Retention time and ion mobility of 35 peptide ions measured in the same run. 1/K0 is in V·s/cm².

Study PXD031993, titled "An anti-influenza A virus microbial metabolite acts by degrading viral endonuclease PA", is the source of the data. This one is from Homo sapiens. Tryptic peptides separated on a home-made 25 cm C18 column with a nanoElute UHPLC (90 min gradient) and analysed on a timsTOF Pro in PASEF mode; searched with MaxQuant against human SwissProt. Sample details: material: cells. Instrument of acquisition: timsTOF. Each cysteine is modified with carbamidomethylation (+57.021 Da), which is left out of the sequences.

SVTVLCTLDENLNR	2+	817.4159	57.8	1.066
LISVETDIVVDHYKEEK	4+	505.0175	42.8	0.818
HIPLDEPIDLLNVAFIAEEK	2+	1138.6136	86.7	1.270
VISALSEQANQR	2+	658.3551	20.7	0.978
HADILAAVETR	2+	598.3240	34.5	0.929
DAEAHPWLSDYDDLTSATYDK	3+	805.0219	59.9	0.972
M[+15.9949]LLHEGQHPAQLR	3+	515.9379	12.1	0.817
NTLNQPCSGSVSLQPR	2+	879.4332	28.7	1.107
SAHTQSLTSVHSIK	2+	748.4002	10.6	1.094
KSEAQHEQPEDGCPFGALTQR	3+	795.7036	28.9	0.949
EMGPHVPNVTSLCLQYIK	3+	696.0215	62.5	0.905
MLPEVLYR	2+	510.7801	48.1	0.866
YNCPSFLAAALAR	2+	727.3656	64.9	1.035
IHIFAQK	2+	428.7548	18.5	0.785
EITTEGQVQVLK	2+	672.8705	32.1	0.972
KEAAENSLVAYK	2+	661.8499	16.7	0.960
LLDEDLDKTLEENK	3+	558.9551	42.2	0.859
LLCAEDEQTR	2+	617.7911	14.5	0.926
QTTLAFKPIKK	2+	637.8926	18.5	0.971
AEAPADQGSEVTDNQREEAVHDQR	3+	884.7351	10.2	0.981
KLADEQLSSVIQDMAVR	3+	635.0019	62.8	0.860
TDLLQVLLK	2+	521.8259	79.7	0.867
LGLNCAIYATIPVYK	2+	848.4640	70.5	1.111
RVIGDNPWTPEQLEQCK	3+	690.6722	43.2	0.865
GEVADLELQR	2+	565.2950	31.8	0.892
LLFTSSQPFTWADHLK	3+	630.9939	70.9	0.850
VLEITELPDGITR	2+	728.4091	62.0	1.028
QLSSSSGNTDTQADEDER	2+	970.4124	8.1	1.097
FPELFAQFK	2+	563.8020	69.9	0.897
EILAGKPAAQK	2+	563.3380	9.4	0.918
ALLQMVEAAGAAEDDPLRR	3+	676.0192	64.6	0.991
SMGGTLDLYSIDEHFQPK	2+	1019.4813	61.6	1.265
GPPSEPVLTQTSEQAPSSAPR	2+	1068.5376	31.1	1.203
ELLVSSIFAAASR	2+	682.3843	77.6	0.981
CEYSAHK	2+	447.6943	4.3	0.779